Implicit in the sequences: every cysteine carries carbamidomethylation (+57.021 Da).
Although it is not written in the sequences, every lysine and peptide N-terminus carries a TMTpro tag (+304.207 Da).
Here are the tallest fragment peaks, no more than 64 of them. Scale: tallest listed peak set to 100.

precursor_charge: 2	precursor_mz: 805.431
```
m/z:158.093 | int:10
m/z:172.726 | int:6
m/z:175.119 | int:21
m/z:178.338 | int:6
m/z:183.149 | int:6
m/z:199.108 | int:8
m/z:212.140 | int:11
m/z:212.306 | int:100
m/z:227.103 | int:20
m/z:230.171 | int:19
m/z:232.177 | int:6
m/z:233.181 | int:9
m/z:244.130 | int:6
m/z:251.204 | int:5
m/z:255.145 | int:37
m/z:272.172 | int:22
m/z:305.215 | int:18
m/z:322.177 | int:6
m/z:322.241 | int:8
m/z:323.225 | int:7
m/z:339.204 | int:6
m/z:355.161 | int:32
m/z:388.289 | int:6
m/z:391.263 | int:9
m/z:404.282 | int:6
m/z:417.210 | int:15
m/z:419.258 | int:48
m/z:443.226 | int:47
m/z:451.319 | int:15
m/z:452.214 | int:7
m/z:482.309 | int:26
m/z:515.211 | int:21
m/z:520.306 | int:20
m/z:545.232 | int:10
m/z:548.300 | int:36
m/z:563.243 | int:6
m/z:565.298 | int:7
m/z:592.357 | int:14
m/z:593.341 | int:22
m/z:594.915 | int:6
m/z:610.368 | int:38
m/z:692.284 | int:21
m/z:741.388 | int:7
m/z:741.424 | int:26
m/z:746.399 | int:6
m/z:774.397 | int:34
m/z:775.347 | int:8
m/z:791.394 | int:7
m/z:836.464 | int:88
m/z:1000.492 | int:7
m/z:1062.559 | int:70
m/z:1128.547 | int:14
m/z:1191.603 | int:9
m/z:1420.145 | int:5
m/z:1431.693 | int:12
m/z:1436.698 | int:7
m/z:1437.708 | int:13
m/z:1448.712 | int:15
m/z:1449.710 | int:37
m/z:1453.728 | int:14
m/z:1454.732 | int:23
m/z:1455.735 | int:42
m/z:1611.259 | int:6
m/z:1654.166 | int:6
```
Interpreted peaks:
m/z 158.093: y(1)-NH3
m/z 175.119: y(1)
m/z 199.108: internal EP-CO
m/z 227.103: internal EP
m/z 255.145: y(2)-NH3
m/z 272.172: y(2)
m/z 305.215: tag ion
m/z 339.204: internal QPI
m/z 355.161: internal PEQ
m/z 391.263: a(1)
m/z 419.258: b(1)
m/z 452.214: internal PEQP
m/z 482.309: y(4)
m/z 520.306: a(2)
m/z 548.300: b(2)
m/z 565.298: internal PEQPI
m/z 593.341: y(5)-NH3
m/z 610.368: y(5)
m/z 746.399: a(4)
m/z 774.397: b(4)
m/z 836.464: y(7)
m/z 1000.492: b(6)
m/z 1062.559: y(9)
m/z 1128.547: b(7)
m/z 1191.603: y(10)
ID: NEPEPEQPIPR - confident, 99%
Elemental formula: C64[13C]7H113N17[15N]2O23
Bond coverage: 7 of 10
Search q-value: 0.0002

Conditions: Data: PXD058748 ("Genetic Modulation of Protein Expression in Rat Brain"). The specimen is from Rattus norvegicus. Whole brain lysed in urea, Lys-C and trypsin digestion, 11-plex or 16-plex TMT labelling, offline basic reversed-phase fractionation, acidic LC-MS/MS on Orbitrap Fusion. Sample conditions: material: whole brain. Enzyme used for proteolysis: trypsin. Spectra from Orbitrap Fusion, fragmentation method HCD.